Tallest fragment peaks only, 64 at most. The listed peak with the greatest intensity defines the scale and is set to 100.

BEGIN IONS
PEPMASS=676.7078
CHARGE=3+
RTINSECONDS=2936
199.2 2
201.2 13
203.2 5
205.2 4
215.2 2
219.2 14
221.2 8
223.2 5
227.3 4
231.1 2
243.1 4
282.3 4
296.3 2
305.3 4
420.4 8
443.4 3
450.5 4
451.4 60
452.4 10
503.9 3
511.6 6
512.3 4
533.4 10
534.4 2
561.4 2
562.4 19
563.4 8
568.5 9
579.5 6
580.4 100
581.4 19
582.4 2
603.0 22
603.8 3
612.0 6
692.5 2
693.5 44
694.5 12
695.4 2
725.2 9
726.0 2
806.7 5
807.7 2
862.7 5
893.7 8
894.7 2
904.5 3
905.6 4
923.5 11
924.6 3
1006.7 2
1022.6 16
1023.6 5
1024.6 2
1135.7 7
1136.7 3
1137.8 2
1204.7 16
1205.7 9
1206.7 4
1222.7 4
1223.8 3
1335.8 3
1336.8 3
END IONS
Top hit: [+304.2054]-DIC[+57.0215]N[+0.9840]DVLSLLEK[+304.2054] [0.90]
PTMs: an iTRAQ 8-plex tag on the N-terminus, carbamidomethylation on C3, deamidation on N4 and an iTRAQ 8-plex tag on K12
Share of listed intensity explained: 75%
Bond coverage: 9 of 11
Precursor neutral mass: 2027.102 Da
Order not fixed by the main ion series: C3-D5
Fragment matches: y1+ +K[+304.2054] at 451.4, y2+ +E at 580.4, y3+ +L at 693.5, y4+ +L at 806.7, y5+ +S at 893.7, y6+ +L at 1006.7, y6++ at 503.9, b1+ +[+304.2054]-D at 420.4, b2+ +I at 533.4, b5+ +C[+57.0215]N[+0.9840]D at 923.5, b6+ +V at 1022.6, b7+ +L at 1135.7, b7++ at 568.5, b8+ +S at 1222.7, b8++ at 612.0, b10++ +LL at 725.2, y2-H2O+ at 562.4, b8-H2O+ at 1204.7, b8-H2O++ at 603.0, y1+ isotope at 452.4, b2+ isotope at 534.4, y2+ isotope at 581.4, y3+ isotope at 694.5, y4+ isotope at 807.7, y5+ isotope at 894.7, b5+ isotope at 924.6, b6+ isotope at 1023.6, b7+ isotope at 1136.7, b8-H2O+ isotope at 1205.7, b8+ isotope at 1223.8

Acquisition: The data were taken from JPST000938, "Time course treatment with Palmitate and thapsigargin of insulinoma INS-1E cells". The biological material was derived from Rattus rattus. Enzyme used for proteolysis: trypsin. Fragmentation by CID; spectra measured on LTQ Orbitrap Velos. Fragment masses are of low resolution, good to about 0.5 m/z.